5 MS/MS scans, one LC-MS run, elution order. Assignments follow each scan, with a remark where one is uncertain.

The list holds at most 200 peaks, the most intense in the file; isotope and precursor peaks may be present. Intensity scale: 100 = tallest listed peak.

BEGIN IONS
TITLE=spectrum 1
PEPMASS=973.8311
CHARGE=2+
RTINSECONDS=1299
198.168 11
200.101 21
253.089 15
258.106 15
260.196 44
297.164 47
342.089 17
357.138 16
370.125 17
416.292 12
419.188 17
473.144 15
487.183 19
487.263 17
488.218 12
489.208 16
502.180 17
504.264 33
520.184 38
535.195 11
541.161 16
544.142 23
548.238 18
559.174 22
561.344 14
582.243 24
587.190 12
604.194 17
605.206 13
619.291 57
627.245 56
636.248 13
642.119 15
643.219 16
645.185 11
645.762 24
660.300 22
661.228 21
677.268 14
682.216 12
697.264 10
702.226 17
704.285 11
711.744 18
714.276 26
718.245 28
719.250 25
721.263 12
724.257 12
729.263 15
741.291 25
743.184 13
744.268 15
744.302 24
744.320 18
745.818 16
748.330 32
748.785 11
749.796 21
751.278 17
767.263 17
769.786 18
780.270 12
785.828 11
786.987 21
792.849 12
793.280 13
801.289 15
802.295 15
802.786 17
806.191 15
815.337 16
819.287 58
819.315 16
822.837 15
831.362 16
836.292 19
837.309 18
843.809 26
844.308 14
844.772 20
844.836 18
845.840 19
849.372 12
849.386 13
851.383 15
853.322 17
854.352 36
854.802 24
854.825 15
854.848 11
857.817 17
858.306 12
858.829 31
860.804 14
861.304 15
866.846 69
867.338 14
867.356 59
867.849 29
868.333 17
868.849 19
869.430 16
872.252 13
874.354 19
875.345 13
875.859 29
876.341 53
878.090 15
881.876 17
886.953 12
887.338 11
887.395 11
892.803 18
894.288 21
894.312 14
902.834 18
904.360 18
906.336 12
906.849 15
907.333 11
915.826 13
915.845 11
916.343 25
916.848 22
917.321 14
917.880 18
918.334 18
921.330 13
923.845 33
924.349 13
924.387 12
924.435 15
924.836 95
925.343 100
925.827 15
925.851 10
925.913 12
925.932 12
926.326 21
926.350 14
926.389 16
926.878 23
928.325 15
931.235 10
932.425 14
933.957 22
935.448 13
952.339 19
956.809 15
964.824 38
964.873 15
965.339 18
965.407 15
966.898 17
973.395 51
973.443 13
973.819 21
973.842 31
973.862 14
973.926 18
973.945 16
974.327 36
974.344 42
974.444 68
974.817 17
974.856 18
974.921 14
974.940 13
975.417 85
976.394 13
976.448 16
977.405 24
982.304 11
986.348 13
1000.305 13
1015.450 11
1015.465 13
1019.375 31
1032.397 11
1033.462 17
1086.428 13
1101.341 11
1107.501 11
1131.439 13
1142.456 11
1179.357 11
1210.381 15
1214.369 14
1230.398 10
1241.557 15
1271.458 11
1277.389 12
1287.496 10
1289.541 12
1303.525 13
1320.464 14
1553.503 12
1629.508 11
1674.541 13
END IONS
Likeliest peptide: GSTES(ph)C(cam)NT(ph)TTEDEDLK (30%); alternatively GSTES(ph)C(cam)NTT(ph)TEDEDLK (25%); alternatively GSTES(ph)C(cam)NTTT(ph)EDEDLK (25%); alternatively none of these (20%)
The peaks do not settle the modification site.
Assignments for the leading candidate: 260.20 (y2) | 357.14 (b4-H2O) | 504.26 (y4) | 604.19 (b6-H3PO4) | 619.29 (y5) | 718.25 (b7-H3PO4) | 719.25 (b7-H3PO4 isotope) | 748.33 (y6) | 802.30 (y13-H3PO4 2+) | 831.36 (y7-H2O) | 849.39 (y7) | 892.80 (y14-H2O 2+) | 924.84 (prec-H3PO4 2+) | 925.34 (prec-H3PO4 2+ isotope) | 925.85 (prec-H3PO4 2+ 2nd isotope) | 932.43 (y8-H2O) | 964.82 (prec-H2O 2+) | 965.34 (prec-NH3 2+) | 1000.31 (b9-H3PO4) | 1033.46 (y9-H3PO4) | 1101.34 (b10-H3PO4) | 1131.44 (y9) | 1230.40 (b11-H3PO4)

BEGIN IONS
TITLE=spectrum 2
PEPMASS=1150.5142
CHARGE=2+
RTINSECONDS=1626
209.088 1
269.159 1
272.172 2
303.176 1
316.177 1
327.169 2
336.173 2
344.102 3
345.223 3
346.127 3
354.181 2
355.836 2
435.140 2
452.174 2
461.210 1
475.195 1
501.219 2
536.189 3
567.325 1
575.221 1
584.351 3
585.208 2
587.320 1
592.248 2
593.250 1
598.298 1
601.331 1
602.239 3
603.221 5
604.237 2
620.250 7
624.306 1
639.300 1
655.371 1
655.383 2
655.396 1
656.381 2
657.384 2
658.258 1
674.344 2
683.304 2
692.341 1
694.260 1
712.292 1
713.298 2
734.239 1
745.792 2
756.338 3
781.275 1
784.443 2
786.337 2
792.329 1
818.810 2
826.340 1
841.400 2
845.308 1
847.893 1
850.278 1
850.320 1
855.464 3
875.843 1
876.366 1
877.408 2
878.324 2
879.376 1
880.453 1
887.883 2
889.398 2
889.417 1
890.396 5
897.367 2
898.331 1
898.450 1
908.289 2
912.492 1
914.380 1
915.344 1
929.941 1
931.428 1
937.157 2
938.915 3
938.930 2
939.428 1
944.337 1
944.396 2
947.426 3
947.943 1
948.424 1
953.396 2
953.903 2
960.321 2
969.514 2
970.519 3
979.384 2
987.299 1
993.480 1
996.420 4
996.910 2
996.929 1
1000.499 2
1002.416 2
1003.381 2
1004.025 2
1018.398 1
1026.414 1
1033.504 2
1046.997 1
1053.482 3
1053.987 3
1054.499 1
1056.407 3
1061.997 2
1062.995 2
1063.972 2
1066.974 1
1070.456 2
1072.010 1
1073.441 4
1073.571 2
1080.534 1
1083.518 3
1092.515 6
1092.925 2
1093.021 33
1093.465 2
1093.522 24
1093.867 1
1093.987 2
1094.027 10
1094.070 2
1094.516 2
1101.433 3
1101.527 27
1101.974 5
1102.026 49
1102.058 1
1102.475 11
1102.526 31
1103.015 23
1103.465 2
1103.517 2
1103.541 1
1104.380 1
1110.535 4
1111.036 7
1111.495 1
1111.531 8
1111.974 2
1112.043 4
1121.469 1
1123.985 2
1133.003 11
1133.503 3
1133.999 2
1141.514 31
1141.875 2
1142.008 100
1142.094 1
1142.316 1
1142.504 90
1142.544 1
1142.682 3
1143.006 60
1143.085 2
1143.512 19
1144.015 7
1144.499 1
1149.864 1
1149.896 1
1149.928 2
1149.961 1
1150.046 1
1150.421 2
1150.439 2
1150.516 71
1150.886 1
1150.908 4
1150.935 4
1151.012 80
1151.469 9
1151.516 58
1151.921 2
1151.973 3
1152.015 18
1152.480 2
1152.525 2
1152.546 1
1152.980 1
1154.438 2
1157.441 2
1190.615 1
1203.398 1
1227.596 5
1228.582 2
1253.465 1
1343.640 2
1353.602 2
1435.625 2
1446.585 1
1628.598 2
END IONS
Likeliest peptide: QRS(ph)PAPGSPDEEGGAEAPAAGIR (90%)
Calculated monoisotopic mass: 2299.0230 Da
Bonds covered: 9 of 22
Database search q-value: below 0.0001
Protein match: Synemin (SYNM, O15061)
Residues: 1042-1064
Taxon: Homo sapiens
Residues whose order the peaks leave open: Q1-A5, P6-D10, P18-A20, G21-R23
Assignments: 345.22 (y3) | 354.18 (b3-H3PO4) | 435.14 (b3-NH3) | 567.33 (y6-NH3) | 584.35 (y6) | 602.24 (b5-H2O) | 603.22 (b5-NH3) | 620.25 (b5) | 655.38 (y7) | 784.44 (y8) | 850.32 (b17-NH3 2+) | 855.46 (y9) | 912.49 (y10) | 969.51 (y11) | 1056.41 (b10-NH3) | 1073.44 (b10) | 1080.53 (y12-H2O) | 1101.53 (prec-H3PO4 2+) | 1102.03 (prec-H3PO4 2+ isotope) | 1102.53 (prec-H3PO4 2+ 2nd isotope) | 1141.51 (prec-H2O 2+) | 1142.01 (prec-NH3 2+) | 1142.50 (prec-NH3 2+ isotope) | 1143.01 (prec-NH3 2+ 2nd isotope) | 1143.51 (prec-NH3 2+ 3rd isotope) | 1150.52 (prec 2+) | 1227.60 (y13) | 1628.60 (b16-NH3)

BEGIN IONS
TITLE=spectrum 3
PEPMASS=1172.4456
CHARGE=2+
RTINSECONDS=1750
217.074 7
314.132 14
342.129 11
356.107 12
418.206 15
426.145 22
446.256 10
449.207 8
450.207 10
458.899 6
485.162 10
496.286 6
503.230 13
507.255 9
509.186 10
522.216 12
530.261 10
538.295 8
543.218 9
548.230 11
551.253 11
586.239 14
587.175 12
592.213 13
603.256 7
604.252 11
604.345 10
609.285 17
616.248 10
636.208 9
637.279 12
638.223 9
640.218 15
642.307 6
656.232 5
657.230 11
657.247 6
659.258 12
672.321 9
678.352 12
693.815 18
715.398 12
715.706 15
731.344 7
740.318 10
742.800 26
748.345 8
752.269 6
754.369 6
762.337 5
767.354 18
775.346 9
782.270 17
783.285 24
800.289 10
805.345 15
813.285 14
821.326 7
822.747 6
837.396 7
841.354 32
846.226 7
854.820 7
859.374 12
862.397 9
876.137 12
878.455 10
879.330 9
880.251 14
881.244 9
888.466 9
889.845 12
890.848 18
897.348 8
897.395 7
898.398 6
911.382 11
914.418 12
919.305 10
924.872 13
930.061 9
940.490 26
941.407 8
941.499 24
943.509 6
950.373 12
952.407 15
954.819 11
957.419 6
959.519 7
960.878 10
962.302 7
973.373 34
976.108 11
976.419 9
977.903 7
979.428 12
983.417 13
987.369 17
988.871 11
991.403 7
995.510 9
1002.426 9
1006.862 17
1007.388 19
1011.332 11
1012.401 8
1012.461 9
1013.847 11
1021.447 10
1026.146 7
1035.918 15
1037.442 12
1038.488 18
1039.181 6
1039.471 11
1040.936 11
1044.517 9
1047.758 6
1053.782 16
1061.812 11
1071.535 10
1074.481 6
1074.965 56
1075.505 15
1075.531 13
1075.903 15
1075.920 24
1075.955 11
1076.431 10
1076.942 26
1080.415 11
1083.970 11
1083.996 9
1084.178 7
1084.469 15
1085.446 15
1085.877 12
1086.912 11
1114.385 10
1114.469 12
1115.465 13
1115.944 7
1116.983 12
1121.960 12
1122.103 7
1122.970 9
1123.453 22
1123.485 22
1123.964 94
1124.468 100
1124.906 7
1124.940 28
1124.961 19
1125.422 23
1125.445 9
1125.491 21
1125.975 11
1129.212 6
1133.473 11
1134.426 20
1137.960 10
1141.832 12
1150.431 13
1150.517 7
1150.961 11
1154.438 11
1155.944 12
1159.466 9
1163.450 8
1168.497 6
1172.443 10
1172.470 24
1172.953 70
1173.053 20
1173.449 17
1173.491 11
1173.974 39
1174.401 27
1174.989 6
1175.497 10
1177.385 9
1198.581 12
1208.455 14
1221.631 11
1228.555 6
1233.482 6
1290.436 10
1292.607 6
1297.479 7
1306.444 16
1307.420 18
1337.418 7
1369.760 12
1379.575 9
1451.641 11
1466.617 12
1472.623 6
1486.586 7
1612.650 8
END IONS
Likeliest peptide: (ac)-MDHTEGS(ph)PAEEPPAHAPS(ph)PGK (75%); alternatively (ac)-MDHT(ph)EGSPAEEPPAHAPS(ph)PGK (15%)
The peaks do not settle the modification site.
Protein match: Recombining binding protein suppressor of hairless (RBPJ, Q06330)
Residues: 1-21
Taxon: Homo sapiens
Assignments for the leading candidate: 426.15 (b3) | 509.19 (b4-H2O) | 538.30 (y6-H3PO4) | 638.22 (b5-H2O) | 656.23 (b5) | 767.35 (y15-H3PO4 2+) | 782.27 (b7-H3PO4) | 841.35 (b16-H3PO4 2+) | 854.82 (b15 2+) | 879.33 (b8-H3PO4) | 880.25 (b7) | 940.49 (y10-H3PO4) | 941.41 (y9) | 941.50 (y10-H3PO4 isotope) | 950.37 (b9-H3PO4) | 973.37 (b18-H3PO4 2+) | 979.43 (y19-H3PO4 2+) | 1021.45 (y10-NH3) | 1038.49 (y10) | 1076.94 (y20-H2O 2+) | 1123.45 (prec-H3PO4 2+) | 1163.45 (prec-H2O 2+) | 1177.39 (b10) | 1198.58 (y12-H3PO4) | 1208.46 (b11-H3PO4) | 1306.44 (b11)

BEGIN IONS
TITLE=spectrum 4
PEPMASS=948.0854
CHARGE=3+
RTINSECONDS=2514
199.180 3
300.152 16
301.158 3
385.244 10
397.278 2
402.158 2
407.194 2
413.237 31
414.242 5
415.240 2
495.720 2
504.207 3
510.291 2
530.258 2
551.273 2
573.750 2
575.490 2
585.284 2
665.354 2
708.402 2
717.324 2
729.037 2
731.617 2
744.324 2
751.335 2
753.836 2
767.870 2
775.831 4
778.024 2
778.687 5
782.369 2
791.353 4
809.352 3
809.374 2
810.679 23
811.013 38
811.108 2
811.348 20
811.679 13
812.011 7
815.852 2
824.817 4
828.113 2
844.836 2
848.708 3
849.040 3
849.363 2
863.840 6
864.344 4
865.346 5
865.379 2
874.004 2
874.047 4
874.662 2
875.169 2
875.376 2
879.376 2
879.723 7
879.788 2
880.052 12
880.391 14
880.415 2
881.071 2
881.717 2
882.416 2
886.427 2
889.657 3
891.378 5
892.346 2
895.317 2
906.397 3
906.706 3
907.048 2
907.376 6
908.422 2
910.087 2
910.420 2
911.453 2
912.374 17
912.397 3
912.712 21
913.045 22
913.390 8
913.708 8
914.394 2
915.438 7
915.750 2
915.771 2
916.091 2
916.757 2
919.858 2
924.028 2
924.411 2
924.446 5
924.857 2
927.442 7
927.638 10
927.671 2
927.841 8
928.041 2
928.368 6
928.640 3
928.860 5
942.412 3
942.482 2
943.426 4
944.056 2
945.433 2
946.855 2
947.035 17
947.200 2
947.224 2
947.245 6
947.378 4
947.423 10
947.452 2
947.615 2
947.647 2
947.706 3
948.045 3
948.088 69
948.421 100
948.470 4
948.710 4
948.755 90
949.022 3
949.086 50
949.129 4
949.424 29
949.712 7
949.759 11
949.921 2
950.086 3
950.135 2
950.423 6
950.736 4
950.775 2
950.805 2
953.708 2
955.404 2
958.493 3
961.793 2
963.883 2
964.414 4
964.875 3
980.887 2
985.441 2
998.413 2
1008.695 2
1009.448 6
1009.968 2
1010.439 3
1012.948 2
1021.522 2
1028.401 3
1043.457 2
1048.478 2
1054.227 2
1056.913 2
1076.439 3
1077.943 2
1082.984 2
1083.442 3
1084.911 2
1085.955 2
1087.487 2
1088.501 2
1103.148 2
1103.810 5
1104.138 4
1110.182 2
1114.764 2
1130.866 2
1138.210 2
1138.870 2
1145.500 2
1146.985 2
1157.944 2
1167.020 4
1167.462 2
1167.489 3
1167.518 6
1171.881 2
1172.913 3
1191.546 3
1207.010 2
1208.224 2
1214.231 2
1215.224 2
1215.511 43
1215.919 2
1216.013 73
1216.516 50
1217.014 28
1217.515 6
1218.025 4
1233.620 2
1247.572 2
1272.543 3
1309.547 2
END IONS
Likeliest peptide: ADLIPY(ph)QDSPEGPDHSSASSGVPNPPK (55%); alternatively ADLIPYQDS(ph)PEGPDHSSASSGVPNPPK (20%); alternatively ADLIPYQDSPEGPDHSSAS(ph)SGVPNPPK (5%); alternatively none of these (20%)
The peaks do not settle the modification site.
Assignments for the leading candidate: 300.15 (b3) | 301.16 (b3 isotope) | 385.24 (a4) | 413.24 (b4) | 414.24 (b4 isotope) | 510.29 (b5) | 708.40 (y7) | 880.42 (y18 2+) | 915.44 (prec-H3PO4 3+) | 915.77 (prec-H3PO4 3+ isotope) | 924.41 (y26 3+) | 942.41 (prec-NH3 3+) | 948.09 (prec 3+) | 948.42 (prec 3+ isotope) | 948.76 (prec 3+ 2nd isotope) | 949.09 (prec 3+ 3rd isotope) | 980.89 (b18 2+) | 1083.44 (b9) | 1207.01 (y23-NH3 2+) | 1215.51 (y23 2+) | 1216.01 (y23 2+ isotope) | 1216.52 (y23 2+ 2nd isotope) | 1217.01 (y23 2+ 3rd isotope) | 1309.55 (b11)

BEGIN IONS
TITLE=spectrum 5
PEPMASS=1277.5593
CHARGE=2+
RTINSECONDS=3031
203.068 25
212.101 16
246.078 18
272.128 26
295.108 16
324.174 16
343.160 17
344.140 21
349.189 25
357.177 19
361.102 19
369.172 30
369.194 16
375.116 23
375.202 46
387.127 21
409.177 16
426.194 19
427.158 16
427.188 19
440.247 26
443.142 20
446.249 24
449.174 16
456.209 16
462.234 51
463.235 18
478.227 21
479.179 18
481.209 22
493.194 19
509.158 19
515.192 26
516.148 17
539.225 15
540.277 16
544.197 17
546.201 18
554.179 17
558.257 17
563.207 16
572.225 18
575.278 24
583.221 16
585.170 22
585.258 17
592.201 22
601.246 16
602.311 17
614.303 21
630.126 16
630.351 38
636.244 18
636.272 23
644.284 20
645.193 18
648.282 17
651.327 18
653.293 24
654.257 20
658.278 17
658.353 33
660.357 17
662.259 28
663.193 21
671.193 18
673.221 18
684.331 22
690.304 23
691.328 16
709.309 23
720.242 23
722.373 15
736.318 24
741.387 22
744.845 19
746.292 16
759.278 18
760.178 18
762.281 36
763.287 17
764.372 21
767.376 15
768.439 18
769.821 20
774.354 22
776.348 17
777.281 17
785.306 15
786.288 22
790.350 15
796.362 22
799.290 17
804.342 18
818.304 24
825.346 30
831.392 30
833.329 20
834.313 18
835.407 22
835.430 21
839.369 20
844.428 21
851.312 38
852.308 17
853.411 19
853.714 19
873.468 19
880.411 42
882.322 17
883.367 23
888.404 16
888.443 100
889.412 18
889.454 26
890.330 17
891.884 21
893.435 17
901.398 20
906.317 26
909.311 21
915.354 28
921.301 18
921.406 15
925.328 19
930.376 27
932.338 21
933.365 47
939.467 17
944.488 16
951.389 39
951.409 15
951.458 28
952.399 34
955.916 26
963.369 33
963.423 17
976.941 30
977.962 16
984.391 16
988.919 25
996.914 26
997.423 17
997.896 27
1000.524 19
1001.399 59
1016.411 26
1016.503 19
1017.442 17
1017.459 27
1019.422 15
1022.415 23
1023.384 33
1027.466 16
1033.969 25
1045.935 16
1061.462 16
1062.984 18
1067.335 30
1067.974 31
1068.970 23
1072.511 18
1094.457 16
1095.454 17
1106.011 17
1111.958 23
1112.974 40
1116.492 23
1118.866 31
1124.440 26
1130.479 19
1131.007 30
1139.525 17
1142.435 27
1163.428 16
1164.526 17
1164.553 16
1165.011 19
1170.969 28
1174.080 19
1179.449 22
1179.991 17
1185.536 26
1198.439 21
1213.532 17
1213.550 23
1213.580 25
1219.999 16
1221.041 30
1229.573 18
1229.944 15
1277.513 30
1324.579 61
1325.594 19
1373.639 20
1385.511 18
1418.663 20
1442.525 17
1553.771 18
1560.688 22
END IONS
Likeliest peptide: DEVSDTDSGIILQSGPDS(ph)PVSPMK (80%); alternatively DEVSDTDSGIILQS(ph)GPDSPVSPMK (5%)
The peaks do not settle the modification site.
Protein match: Innate immunity activator protein (INAVA, Q3KP66)
Residues: 90-113
Taxon: Homo sapiens
Assignments for the leading candidate: 344.14 (b3) | 375.20 (y3) | 462.23 (y4) | 463.24 (y4 isotope) | 546.20 (b5) | 658.35 (y6) | 762.28 (b7) | 763.29 (b7 isotope) | 825.35 (y7) | 853.41 (y16 2+) | 888.40 (y17-NH3 2+) | 906.32 (b9) | 939.47 (y9-H3PO4) | 1001.40 (b10-H2O) | 1019.42 (b10) | 1094.46 (y10) | 1095.45 (y10 isotope) | 1373.64 (b13)

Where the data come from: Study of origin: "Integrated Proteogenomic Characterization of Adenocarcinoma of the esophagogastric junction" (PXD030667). The sample was taken from Homo sapiens. Proteogenomic study of adenocarcinoma of the esophagogastric junction (AEG), profiling the proteome and phosphoproteome of tumor tissues and paired normal adjacent tissues from 103 untreated patients. Tumor versus normal differences and proteomic subtypes of tumors were examined. Peptides were produced with trypsin as the protease. Tandem mass spectra were obtained on autoflex.